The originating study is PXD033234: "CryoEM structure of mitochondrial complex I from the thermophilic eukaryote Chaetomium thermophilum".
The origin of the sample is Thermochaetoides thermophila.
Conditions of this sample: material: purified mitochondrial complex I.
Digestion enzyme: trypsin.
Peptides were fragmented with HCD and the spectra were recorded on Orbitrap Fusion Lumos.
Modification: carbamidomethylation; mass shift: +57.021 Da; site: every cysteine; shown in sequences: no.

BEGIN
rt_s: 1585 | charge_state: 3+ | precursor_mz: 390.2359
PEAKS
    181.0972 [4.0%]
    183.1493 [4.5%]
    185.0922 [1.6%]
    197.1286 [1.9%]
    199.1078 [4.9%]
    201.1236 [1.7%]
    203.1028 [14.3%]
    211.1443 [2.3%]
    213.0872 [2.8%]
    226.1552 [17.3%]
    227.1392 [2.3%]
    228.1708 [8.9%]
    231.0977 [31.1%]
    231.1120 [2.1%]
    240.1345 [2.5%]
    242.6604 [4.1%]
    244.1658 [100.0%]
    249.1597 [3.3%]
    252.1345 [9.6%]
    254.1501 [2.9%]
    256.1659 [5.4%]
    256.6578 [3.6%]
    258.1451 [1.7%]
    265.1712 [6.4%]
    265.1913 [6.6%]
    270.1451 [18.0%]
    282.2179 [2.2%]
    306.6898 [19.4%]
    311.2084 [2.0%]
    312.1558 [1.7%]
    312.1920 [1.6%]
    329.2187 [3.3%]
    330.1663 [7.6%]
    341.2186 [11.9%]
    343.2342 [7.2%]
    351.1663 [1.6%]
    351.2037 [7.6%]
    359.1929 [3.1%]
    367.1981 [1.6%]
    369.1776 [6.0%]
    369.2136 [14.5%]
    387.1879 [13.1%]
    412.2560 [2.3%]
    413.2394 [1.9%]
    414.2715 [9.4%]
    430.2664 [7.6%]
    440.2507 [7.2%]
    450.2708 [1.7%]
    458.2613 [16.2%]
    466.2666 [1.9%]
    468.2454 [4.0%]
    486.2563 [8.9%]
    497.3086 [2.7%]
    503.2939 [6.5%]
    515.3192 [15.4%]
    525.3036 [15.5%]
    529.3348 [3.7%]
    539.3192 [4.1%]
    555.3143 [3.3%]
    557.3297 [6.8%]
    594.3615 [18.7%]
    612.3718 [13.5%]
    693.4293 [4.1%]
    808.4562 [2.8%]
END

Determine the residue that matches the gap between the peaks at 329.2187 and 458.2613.
Taking the difference yields 129.0426, in agreement with glutamate (E), residue mass 129.0426.

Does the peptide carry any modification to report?
No.

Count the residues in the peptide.
11 amino acid residues.

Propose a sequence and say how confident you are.
VKTEVPTAVPK (prob. 99%)

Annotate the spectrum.
y2 (244.17) | y3 (343.23) | y4 (414.27) | y5 (515.32) | y6 (612.37) | y6^2+ (306.69) | b2 (228.17) | b3 (329.22) | b4 (458.26) | b5 (557.33) | y2-H2O (226.16) | y2-NH3 (227.14) | y5-H2O (497.31) | y5-H2O^2+ (249.16) | y6-H2O (594.36) | y7-H2O (693.43) | b2-NH3 (211.14) | b3-H2O (311.21) | b3-NH3 (312.19) | b4-H2O (440.25) | b5-H2O (539.32) | b7-H2O^2+ (369.21) | b8-H2O (808.46) | a4 (430.27) | a5 (529.33) | int PT-H2O (181.10) | int VP (197.13) | int PT (199.11) | int TE-CO (203.10) | int TE-H2O (213.09) | int TE (231.10) | int PTA-H2O (252.13) | int PTA (270.15) | int TEV-H2O (312.16) | int TEV (330.17) | int KTE (359.19) | int PTAVP (466.27)

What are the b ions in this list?
b2, b3, b4 and b5.

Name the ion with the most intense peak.
It is y2 at m/z 244.1658: the last 2 residues (PK), charge 1+.

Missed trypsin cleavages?
The sequence shows 1: after K2.

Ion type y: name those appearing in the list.
y2, y3, y4, y5 and y6.